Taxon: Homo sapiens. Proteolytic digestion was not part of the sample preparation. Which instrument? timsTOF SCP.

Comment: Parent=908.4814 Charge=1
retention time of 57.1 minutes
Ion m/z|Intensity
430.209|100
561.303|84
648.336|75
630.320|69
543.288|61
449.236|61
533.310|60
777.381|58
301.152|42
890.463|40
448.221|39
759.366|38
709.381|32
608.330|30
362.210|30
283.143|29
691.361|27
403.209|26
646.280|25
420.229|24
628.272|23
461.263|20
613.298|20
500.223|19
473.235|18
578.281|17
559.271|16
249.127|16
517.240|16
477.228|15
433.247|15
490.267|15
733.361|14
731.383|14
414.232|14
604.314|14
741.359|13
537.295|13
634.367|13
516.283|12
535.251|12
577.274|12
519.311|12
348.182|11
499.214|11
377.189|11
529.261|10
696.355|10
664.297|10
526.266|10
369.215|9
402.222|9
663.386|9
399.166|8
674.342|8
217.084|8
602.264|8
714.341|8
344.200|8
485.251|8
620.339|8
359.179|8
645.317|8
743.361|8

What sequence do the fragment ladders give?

The precursor sits at m/z 908.4814 with charge 1+, so the neutral mass is 907.474 Da.

y ions, from the C-terminus, starting at water plus a proton (19.018):
y? 348.182: +329.164 = a gap (residues unknown)
y? 461.263: +113.081 = L/I
y? 608.330: +147.067 = F
y? 709.381: +101.051 = T
From the last y ion to the intact peptide (MH+): 199.10 = a gap consistent with A + Q

b series, read from the N-terminus, starting from a proton (1.007):
b? 301.152: +300.145 = a gap (residues unknown)
b? 448.221: +147.069 = F
b? 561.303: +113.082 = L/I
b? 648.336: +87.033 = S
b? 777.381: +129.045 = E
Difference between MH+ less water and the last b ion: 113.09 = L/I

Together the steps give (199.10 Da)TFLSEL, with each open stretch written as its mass. Read L as L or I.

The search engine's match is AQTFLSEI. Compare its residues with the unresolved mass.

199.10: AQ, 199.096 by calculation
Whole peptide: calculated 907.465 Da, measured 907.474.

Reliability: high, 99%
Marked peaks:
ion	m/z
int SE	217.084
int TF	249.127
b3+	301.152
int TFL-H2O	344.200
y3+	348.182
int QTF-H2O	359.179
int TFL	362.210
int QTF	377.189
a4+	420.229
b4-H2O+	430.209
b4+	448.221
int TFLS	449.236
y4+	461.263
int QTFL	490.267
a5+	533.310
b5-H2O+	543.288
b5+	561.303
y5+	608.330
a6+	620.339
b6-H2O+	630.320
b6+	648.336
y6-H2O+	691.361
y6+	709.381
b7-H2O+	759.366
b7+	777.381
parent-H2O+	890.463